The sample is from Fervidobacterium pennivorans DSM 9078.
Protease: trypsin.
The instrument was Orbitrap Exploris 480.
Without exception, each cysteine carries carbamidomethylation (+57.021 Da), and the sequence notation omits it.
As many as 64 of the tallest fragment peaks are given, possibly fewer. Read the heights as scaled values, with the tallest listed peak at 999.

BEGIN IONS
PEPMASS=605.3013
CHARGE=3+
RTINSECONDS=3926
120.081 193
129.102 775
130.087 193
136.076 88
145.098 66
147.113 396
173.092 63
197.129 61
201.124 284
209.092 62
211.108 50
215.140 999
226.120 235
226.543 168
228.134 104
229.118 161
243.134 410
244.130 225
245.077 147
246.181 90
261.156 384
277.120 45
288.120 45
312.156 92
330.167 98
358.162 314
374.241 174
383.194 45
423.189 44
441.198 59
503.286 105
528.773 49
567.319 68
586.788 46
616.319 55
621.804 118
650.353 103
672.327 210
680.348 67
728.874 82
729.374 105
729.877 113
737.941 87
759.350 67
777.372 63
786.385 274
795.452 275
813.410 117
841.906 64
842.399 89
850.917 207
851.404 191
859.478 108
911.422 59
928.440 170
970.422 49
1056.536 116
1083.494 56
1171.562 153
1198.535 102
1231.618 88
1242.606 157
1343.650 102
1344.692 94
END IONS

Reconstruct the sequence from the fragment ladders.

Precursor (3+) at m/z 605.3013: neutral mass 1812.882 Da.

y ions read from the C-terminal end; the starting point is water plus a proton (19.018):
y1 147.113: +128.095 = K
y2 261.156: +114.043 = N
y3 374.241: +113.085 = L/I
y4 503.286: +129.045 = E
y5 650.353: +147.067 = F
y6 813.410: +163.057 = Y
y7 928.440: +115.030 = D
y8 1056.536: +128.096 = K
y9 1171.562: +115.026 = D
y10 1242.606: +71.044 = A
y11 1343.650: +101.044 = T
MH+ exceeds the last y ion by 470.24, corresponding to residues not identified by this step

Starting from a proton (1.007), the b series reads from the N-terminus:
b2 243.134: +242.127 = possibly E + L/I, or K + N (order not shown)
b3 358.162: +115.028 = D

Between the cleavages of b 358.162 and y 1343.650, by the precursor mass: 113.08 = L/I

Result: <gap 242.127>DLTADKDYFELNK, incomplete where a mass is shown. L stands for leucine or isoleucine, which have the same mass.

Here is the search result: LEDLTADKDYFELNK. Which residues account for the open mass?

The gap of 242.127 is LE, calculated 242.127.
Total: 1812.878 Da calculated, 1812.882 Da from the precursor.

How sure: 99%
Marked peaks:
120.08	imm. F
129.10	y1-H2O
130.09	y1-NH3
136.08	imm. Y
145.10	TA-CO internal
147.11	y1
173.09	TA internal
201.12	DL-CO internal
215.14	a2
228.13	LN internal
229.12	DL internal
243.13	b2
244.13	y2-NH3
245.08	ED internal
261.16	y2
277.12	FE internal
288.12	TAD internal
330.17	a3
358.16	b3
374.24	y3
503.29	y4
528.77	y8^2
621.80	y10^2
650.35	y5
672.33	y11^2
728.87	y12^2
729.37	y12^2 isotope
729.88	y12^2 2nd isotope
777.37	b13^2
786.39	y13^2
813.41	y6
841.91	y14-H2O^2
842.40	y14-NH3^2
911.42	y7-NH3
928.44	y7
1056.54	y8
1171.56	y9
1242.61	y10
1343.65	y11